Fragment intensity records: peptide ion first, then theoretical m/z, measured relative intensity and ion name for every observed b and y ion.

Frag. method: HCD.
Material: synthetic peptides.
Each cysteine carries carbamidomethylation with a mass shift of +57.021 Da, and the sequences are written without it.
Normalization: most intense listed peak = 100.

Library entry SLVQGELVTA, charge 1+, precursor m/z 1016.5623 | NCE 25
1) 191.103	2 (y2)
2) 201.123	6 (b2)
3) 290.171	1 (y3)
4) 300.192	8 (b3)
5) 403.255	2 (y4)
6) 428.250	5 (b4)
7) 485.272	7 (b5)
8) 532.298	1 (y5)
9) 589.319	4 (y6)
10) 614.314	55 (b6)
11) 717.378	17 (y7)
12) 727.398	100 (b7)
13) 816.446	6 (y8)
14) 826.467	88 (b8)
15) 927.515	33 (b9)

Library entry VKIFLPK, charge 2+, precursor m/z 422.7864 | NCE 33
1) 147.113	23 (y1)
2) 228.171	16 (b2)
3) 244.166	100 (y2)
4) 309.205	1 (y5(2+))
5) 341.255	7 (b3)
6) 357.250	17 (y3)
7) 373.252	30 (y6(2+))
8) 488.323	2 (b4)
9) 504.318	19 (y4)
10) 601.407	4 (b5)
11) 617.402	60 (y5)
12) 745.497	19 (y6)

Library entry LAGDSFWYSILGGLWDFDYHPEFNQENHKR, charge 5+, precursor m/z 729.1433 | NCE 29
1) 175.119	21 (y1)
2) 185.128	22 (b2)
3) 242.150	5 (b3)
4) 303.214	4 (y2)
5) 357.177	6 (b4)
6) 463.234	5 (y7(2+))
7) 533.587	7 (y12(3+))
8) 536.768	4 (y8(2+))
9) 554.316	11 (y4)
10) 591.277	14 (b6)
11) 620.952	15 (y14(3+))
12) 649.815	63 (y10(2+))
13) 659.294	27 (y15(3+))
14) 683.358	5 (y5)
15) 718.345	30 (y11(2+))
16) 721.321	100 (y16(3+))
17) 759.015	17 (y17(3+))
18) 777.357	30 (b7)
19) 778.023	16 (y18(3+))
20) 797.030	65 (y19(3+))
21) 799.877	40 (y12(2+))
22) 811.417	6 (y6)
23) 834.724	34 (y20(3+))
24) 857.390	32 (y13(2+))
25) 930.924	65 (y14(2+))
26) 940.420	17 (b8)
27) 988.438	98 (y15(2+))
28) 1027.452	26 (b9)
29) 1081.477	79 (y16(2+))
30) 1140.536	17 (b10)
31) 1195.041	19 (y19(2+))
32) 1298.624	21 (y10)

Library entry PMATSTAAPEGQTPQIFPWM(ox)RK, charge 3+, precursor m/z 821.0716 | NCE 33
1) 147.113	28 (y1)
2) 229.101	100 (b2)
3) 300.138	62 (b3)
4) 401.185	32 (b4)
5) 488.217	12 (b5)
6) 609.826	31 (y9(2+))
7) 660.302	15 (b7)
8) 731.339	37 (b8)
9) 733.381	74 (y5)
10) 865.938	38 (y14(2+))
11) 880.450	45 (y6)
12) 901.456	16 (y15(2+))
13) 993.534	15 (y7)
14) 1218.645	51 (y9)